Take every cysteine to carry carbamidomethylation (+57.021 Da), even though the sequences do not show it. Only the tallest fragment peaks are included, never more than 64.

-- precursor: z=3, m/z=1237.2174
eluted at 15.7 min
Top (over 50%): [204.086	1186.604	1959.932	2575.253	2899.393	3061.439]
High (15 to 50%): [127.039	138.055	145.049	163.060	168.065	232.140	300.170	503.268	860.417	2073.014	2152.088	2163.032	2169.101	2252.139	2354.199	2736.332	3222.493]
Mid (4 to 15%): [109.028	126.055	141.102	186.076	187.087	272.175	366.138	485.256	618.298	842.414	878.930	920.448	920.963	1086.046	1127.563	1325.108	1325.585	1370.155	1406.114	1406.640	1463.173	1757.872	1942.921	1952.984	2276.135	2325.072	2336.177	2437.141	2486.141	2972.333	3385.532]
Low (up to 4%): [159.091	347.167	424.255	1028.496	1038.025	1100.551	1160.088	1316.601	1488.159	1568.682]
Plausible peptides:
#1 LWLPVN[Glycan:HexNAc2Hex7]LTWADLEDRDGR 0.90
Modifications: an N-glycan of composition HexNAc2Hex7 on N6
Chemical formula: C156H245N29O74
Calculated mass: 3708.6300 Da
Error: +0.1 ppm
Cleavages seen: 7 of 17
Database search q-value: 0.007
Stretches of unproven order: L1-W2, P4-D11, L12-E13, G17-R18
Interpreted peaks: {"138.06": "ox HexNAc fragment", "159.09": "immonium W", "168.07": "ox HexNAc-2H2O", "186.08": "ox HexNAc-H2O", "204.09": "ox HexNAc", "232.14": "y(2)", "272.18": "a(2)", "300.17": "b(2)", "347.17": "y(3)", "366.14": "ox HexHexNAc", "424.26": "LPVN internal", "485.26": "y(4)-H2O", "503.27": "y(4)", "618.30": "y(5)", "842.41": "y(7)-H2O", "860.42": "y(7)", "878.93": "y(15)++", "1186.60": "Y1++", "1316.60": "y(11)-NH3", "2169.10": "Y0", "2575.25": "Y2", "2899.39": "Y4", "3061.44": "Y5"}

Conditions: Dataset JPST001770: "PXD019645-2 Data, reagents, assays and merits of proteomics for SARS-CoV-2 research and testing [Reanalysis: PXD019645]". Protease: trypsin. Analysis was carried out on Orbitrap Fusion Lumos.